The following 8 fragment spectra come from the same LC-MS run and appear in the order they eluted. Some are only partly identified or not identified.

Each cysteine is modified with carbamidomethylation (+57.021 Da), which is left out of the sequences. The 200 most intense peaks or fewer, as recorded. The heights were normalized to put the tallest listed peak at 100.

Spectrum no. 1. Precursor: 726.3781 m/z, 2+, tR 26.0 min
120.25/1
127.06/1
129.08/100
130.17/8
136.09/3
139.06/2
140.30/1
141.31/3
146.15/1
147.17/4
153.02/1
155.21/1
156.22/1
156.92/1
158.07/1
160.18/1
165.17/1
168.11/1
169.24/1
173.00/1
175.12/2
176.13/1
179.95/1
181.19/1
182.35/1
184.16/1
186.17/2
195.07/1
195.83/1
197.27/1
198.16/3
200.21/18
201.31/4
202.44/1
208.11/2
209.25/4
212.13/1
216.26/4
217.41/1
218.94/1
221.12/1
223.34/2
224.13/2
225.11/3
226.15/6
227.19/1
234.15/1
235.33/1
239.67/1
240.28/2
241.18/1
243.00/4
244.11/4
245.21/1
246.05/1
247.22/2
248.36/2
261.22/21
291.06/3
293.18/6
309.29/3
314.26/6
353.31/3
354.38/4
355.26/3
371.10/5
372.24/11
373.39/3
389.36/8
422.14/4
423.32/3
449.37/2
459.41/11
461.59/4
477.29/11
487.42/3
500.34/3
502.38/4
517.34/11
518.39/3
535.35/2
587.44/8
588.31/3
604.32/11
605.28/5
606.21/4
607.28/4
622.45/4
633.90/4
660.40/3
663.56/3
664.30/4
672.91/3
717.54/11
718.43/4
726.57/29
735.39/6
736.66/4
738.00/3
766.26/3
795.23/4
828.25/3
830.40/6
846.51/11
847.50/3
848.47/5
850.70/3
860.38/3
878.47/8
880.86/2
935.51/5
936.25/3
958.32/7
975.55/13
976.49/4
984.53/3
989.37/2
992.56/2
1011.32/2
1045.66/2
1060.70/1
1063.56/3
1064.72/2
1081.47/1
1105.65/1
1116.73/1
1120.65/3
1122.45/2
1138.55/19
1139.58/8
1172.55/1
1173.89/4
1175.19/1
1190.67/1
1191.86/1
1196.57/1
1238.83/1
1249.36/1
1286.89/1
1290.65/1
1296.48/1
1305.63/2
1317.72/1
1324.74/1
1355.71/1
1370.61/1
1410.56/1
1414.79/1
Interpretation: none found
Measured neutral mass: 1450.742 Da

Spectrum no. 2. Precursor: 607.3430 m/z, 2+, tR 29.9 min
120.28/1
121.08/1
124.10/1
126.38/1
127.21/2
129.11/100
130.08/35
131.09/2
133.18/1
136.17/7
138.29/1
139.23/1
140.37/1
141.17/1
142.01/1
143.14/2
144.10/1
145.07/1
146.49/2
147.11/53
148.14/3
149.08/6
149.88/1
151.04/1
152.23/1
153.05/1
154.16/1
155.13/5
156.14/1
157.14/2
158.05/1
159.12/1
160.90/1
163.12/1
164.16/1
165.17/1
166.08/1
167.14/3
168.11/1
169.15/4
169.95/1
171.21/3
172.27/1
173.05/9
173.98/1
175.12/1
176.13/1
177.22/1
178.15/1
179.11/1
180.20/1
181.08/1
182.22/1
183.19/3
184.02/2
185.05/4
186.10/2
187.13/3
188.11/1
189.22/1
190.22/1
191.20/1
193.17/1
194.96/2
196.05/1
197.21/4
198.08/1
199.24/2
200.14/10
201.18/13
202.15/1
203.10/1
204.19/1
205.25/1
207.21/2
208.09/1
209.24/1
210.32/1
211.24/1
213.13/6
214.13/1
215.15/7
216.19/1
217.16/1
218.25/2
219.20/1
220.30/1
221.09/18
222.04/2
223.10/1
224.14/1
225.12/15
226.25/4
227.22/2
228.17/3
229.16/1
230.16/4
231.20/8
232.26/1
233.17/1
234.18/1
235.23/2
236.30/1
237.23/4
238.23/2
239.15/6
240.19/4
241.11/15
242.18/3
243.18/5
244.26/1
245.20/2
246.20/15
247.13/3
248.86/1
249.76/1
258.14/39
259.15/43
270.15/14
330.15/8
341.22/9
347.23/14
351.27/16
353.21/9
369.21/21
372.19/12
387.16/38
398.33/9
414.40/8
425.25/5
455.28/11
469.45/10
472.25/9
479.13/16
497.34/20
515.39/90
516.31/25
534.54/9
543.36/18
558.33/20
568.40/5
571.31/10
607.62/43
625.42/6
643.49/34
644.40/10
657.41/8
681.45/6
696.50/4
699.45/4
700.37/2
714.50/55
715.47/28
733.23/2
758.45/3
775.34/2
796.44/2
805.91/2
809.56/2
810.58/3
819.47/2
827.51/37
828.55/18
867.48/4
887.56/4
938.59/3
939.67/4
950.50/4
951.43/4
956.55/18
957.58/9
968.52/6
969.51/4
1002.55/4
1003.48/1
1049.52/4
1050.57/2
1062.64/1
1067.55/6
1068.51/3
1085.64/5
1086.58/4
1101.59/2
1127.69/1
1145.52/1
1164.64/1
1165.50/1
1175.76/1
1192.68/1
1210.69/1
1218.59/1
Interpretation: not identified
Measured neutral mass: 1212.671 Da

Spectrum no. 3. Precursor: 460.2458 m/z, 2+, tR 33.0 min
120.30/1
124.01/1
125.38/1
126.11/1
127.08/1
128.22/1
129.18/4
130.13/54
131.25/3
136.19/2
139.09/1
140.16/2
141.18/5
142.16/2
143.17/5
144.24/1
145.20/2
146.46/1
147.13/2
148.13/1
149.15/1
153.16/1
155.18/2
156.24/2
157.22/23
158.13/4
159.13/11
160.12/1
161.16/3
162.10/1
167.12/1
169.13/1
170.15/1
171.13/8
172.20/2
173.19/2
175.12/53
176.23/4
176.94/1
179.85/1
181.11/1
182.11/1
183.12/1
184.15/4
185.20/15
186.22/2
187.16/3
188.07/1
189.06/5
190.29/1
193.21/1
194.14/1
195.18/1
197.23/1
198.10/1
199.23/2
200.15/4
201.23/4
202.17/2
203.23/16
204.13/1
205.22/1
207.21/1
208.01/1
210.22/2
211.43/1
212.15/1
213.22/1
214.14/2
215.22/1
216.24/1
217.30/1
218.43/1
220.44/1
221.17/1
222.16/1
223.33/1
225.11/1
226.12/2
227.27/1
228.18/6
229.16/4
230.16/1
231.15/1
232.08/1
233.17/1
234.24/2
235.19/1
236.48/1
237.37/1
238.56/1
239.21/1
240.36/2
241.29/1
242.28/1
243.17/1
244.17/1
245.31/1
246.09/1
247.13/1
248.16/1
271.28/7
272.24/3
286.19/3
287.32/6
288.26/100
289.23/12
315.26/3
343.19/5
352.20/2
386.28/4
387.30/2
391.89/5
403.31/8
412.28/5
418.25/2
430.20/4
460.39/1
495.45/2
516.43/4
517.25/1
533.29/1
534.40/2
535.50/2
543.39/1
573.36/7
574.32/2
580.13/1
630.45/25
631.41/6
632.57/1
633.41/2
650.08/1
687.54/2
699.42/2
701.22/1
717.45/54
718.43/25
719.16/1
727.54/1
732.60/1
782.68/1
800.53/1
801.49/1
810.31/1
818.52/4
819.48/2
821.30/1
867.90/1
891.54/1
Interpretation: no reliable match
Measured neutral mass: 918.477 Da

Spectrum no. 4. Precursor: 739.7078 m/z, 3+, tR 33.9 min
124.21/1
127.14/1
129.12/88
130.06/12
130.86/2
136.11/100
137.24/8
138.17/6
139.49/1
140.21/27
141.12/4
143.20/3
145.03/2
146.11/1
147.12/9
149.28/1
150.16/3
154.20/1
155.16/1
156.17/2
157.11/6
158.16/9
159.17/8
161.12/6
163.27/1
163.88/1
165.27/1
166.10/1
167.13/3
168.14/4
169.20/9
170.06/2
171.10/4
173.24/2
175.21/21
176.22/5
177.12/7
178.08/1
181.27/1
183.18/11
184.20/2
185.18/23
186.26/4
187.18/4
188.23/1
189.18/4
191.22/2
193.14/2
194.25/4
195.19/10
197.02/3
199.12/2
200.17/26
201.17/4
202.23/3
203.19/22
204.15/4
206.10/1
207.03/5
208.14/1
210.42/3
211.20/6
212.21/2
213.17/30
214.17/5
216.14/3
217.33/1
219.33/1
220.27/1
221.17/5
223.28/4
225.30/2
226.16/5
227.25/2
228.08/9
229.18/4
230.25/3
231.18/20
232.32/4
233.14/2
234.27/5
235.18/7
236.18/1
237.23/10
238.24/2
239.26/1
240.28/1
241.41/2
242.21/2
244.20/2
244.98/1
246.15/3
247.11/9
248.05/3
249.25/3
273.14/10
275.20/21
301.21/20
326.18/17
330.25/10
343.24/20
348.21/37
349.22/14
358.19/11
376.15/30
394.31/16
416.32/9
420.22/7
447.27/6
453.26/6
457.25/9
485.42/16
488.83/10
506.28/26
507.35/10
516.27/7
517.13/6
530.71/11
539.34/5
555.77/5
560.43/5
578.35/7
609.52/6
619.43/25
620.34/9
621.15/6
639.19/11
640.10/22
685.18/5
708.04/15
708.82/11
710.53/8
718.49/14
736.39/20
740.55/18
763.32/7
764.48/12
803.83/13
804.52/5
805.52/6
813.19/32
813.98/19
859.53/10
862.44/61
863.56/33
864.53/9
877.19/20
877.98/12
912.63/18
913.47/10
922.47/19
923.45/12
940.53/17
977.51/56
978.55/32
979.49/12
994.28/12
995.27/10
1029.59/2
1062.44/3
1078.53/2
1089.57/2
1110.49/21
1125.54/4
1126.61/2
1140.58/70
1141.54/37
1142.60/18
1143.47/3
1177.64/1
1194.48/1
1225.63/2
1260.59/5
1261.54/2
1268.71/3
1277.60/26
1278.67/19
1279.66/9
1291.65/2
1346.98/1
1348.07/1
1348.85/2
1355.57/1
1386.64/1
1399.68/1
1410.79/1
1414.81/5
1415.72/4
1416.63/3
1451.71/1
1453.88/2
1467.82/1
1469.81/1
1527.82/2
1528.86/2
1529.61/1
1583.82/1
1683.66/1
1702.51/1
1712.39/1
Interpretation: ETYAKPLHHYN[Deamidated]GSVIYPAR (98%)
Elemental formula: C102H149N27O29
Share of listed intensity explained: 47%
Measured neutral mass: 2216.102 Da
Peaks accounted for: 175.21 y1, 246.15 y2, 343.24 y3, 506.28 y4, 619.43 y5, 718.49 y6, 805.52 y7, 862.44 y8, 977.51 y9, 1140.58 y10, 1277.60 y11, 639.19 y11^2, 1414.81 y12, 708.04 y12^2, 1527.82 y13, 764.48 y13^2, 813.19 y14^2, 877.19 y15^2, 912.63 y16^2, 994.28 y17^2, 231.18 b2, 940.53 b8, 539.34 b9^2, 157.11 y1-18, 228.08 y2-18, 326.18 y3-17, 1260.59 y11-17, 213.17 b2-18, 376.15 b3-18, 922.47 b8-18, 203.19 a2, 136.11 imm(Y), 507.35 y4 isotope, 620.34 y5 isotope, 863.56 y8 isotope, 978.55 y9 isotope, 1141.54 y10 isotope, 1261.54 y11-17 isotope, 1278.67 y11 isotope, 1415.72 y12 isotope, 1528.86 y13 isotope

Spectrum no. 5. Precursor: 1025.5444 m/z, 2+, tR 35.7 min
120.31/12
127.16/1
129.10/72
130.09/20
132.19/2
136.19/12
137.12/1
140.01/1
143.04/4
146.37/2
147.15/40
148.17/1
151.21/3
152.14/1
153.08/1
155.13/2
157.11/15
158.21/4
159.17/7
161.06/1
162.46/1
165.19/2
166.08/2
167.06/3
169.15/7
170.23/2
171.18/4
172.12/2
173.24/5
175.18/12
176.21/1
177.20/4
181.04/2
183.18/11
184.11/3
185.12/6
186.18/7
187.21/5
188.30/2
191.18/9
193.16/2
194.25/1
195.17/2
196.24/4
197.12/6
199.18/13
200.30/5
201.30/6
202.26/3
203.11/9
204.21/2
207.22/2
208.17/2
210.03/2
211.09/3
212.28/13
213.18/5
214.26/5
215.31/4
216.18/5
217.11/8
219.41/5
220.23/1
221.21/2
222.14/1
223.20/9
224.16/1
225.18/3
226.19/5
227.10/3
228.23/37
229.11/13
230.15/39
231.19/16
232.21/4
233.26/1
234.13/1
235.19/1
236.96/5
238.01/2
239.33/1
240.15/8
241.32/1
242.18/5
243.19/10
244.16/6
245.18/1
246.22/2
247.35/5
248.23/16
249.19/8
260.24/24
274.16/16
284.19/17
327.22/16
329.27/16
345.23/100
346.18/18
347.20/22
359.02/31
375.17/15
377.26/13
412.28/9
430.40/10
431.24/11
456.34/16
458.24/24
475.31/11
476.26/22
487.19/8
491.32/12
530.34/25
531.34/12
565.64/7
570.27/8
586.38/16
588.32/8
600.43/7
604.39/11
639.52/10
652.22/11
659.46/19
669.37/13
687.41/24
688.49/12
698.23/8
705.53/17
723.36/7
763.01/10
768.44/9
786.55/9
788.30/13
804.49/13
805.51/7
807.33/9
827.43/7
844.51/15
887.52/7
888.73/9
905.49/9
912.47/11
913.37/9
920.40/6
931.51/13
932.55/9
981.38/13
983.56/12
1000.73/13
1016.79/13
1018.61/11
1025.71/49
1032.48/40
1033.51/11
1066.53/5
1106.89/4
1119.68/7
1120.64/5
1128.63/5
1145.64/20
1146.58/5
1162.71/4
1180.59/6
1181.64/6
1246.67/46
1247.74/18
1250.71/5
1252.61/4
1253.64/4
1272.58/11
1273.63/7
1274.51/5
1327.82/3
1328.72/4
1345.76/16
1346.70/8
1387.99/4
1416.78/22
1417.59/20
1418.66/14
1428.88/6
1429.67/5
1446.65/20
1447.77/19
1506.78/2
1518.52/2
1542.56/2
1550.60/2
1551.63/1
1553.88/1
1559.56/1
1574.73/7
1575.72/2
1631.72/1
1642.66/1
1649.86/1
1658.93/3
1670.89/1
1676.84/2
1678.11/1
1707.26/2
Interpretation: no peptide assigned
Measured neutral mass: 2049.074 Da

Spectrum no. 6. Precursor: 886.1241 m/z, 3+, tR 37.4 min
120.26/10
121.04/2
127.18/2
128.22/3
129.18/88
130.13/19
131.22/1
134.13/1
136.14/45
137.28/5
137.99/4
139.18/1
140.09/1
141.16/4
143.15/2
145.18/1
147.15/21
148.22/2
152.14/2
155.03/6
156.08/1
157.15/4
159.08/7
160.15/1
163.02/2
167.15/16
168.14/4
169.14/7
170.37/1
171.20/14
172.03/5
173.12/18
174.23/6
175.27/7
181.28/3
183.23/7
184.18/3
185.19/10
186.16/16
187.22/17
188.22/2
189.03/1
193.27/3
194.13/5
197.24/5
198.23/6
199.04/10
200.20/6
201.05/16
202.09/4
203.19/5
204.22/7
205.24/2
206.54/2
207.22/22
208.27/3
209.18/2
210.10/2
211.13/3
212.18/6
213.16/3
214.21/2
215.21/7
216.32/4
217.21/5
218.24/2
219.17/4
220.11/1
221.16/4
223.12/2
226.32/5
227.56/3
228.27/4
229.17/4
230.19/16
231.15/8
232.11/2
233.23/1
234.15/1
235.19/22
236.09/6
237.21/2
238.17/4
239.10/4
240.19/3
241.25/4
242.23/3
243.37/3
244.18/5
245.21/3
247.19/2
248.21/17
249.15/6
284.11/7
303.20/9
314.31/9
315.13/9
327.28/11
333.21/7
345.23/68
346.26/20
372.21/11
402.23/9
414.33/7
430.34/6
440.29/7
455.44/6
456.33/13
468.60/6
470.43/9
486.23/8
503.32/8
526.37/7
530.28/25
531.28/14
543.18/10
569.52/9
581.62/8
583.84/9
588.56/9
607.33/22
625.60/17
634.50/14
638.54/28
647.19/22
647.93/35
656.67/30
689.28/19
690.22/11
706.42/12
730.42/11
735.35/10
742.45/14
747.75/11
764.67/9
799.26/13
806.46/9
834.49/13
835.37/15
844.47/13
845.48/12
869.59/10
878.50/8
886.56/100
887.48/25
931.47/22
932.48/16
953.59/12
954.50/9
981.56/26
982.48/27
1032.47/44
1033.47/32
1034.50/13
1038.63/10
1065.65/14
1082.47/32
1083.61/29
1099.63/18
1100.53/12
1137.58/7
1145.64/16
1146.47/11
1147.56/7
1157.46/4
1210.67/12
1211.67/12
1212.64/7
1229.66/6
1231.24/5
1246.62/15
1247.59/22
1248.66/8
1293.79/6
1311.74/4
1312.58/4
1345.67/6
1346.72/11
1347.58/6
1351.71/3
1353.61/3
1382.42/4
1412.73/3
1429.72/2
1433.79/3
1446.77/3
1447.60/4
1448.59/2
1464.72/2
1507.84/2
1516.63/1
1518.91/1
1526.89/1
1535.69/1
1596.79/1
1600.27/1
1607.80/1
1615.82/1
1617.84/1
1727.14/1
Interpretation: no reliable match
Measured neutral mass: 2655.350 Da

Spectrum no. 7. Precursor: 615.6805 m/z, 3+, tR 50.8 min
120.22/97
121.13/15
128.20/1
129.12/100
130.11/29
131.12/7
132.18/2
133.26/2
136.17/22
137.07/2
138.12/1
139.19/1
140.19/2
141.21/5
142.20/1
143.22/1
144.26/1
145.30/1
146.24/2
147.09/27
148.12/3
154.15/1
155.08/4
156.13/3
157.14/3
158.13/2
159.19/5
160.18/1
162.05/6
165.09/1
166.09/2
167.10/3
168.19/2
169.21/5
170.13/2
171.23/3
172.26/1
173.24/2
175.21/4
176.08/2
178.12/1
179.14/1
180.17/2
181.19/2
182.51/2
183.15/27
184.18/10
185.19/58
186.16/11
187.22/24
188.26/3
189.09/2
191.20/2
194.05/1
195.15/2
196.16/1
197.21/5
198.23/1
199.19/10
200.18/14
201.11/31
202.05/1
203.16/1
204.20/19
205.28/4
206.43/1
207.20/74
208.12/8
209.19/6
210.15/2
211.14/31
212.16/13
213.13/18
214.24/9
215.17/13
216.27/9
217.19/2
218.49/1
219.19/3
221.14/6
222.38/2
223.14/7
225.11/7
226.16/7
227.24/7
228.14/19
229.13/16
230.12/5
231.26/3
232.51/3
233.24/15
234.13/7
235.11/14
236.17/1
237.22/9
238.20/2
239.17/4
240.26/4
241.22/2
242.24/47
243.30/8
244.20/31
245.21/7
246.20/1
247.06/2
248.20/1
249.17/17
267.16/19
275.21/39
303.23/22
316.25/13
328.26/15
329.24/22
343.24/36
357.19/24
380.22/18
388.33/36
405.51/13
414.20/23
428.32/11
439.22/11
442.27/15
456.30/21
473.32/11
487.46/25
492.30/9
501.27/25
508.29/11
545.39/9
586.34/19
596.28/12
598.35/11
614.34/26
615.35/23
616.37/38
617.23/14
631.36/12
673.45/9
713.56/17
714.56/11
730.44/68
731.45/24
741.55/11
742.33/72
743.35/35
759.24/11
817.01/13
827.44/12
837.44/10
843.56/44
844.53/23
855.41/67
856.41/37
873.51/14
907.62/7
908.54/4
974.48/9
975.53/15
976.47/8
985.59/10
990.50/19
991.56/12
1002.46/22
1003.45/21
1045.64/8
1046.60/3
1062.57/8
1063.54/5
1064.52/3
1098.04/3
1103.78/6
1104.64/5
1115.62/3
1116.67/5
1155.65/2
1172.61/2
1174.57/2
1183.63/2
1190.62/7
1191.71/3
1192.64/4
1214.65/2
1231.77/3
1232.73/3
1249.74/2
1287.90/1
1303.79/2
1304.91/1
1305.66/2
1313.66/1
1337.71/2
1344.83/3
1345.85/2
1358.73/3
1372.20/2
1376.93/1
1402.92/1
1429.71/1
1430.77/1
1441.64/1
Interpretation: no peptide assigned
Measured neutral mass: 1844.020 Da

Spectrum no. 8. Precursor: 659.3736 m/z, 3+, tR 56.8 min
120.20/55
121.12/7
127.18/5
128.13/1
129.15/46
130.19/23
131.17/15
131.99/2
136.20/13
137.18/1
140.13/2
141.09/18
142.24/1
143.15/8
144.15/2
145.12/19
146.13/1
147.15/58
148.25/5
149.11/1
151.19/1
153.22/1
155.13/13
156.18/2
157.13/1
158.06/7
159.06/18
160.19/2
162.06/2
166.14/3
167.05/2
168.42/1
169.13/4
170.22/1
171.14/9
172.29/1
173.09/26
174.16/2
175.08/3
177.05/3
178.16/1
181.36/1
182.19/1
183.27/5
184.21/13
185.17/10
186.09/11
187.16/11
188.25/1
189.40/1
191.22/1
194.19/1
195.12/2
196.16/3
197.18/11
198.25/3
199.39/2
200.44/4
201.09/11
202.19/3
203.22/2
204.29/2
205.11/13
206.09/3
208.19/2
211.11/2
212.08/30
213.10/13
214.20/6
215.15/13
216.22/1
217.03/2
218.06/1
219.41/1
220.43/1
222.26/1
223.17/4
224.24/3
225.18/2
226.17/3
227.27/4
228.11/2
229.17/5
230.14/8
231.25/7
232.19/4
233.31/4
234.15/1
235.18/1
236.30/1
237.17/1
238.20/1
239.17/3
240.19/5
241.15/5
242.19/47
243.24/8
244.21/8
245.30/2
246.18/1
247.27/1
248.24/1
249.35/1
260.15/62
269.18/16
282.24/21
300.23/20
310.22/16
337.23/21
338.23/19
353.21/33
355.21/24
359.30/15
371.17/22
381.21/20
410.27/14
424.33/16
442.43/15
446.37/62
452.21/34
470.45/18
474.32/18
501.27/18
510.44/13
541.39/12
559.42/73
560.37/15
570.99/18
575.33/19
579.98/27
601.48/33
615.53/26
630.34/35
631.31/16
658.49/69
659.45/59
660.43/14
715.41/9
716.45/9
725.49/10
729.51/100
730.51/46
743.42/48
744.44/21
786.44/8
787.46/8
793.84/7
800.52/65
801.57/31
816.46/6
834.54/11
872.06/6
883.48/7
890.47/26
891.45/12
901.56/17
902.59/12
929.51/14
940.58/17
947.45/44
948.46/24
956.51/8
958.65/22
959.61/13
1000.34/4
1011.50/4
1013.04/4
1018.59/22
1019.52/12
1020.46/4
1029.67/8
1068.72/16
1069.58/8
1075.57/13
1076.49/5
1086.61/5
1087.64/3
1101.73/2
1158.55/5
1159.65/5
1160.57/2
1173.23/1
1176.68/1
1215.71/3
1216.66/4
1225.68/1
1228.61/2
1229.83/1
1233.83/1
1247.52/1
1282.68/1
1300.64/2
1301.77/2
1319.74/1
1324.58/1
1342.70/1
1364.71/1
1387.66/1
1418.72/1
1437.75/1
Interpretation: N[Deamidated]GSLKEIFGAGTAAVISVIK (98%)
Elemental formula: C89H150N22O28
Share of listed intensity explained: 52%
Measured neutral mass: 1975.099 Da
Peaks accounted for: 147.15 y1, 359.30 y3, 446.37 y4, 559.42 y5, 729.51 y7, 800.52 y8, 901.56 y9, 958.65 y10, 1029.67 y11, 1086.61 y12, 173.09 b2, 501.27 b5, 630.34 b6, 743.42 b7, 890.47 b8, 947.45 b9, 474.32 b9^2, 1018.59 b10, 1075.57 b11, 129.15 y1-18, 242.19 y2-18, 541.39 y5-18, 940.58 y10-18, 1215.71 y13-18, 155.13 b2-18, 355.21 b4-18, 725.49 b7-18, 929.51 b9-18, 579.98 b12-18^2, 1300.64 b14-18, 145.12 a2, 715.41 a7, 260.15 b3 or y2, 120.20 imm(F), 560.37 y5 isotope, 631.31 b6 isotope, 730.51 y7 isotope, 744.44 b7 isotope, 801.57 y8 isotope, 891.45 b8 isotope, 948.46 b9 isotope, 959.61 y10 isotope, 1019.52 b10 isotope, 1076.49 b11 isotope, 1087.64 y12 isotope, 1301.77 b14-18 isotope

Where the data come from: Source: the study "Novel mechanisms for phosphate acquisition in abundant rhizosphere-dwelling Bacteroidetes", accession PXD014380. Species of origin: Flavobacterium sp. 316. Sample details: strain: DSM2064 (UW101); treatment: phosphate deplete; dose: 50 µM KH2PO4; medium: Minimal A medium with glucose. Protein digestion was performed with trypsin. Instrument for these spectra: Orbitrap Fusion ETD. Fragment tolerance: 0.5 m/z.